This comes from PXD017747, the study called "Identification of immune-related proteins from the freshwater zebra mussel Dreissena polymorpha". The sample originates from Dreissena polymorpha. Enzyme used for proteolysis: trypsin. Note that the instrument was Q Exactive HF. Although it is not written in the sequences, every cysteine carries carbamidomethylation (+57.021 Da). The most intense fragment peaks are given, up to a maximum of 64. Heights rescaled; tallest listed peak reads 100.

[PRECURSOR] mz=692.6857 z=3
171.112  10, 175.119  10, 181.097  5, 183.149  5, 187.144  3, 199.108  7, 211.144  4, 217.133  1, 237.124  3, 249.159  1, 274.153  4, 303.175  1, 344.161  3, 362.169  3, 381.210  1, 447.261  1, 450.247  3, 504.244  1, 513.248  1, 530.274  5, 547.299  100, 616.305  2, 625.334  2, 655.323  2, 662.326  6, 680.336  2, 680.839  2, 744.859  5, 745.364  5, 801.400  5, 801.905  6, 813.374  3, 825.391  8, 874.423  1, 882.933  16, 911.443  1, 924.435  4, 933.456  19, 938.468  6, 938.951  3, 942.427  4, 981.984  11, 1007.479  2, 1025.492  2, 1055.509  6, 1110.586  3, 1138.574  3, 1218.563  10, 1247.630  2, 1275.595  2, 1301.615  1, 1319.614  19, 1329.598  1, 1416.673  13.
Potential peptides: unidentified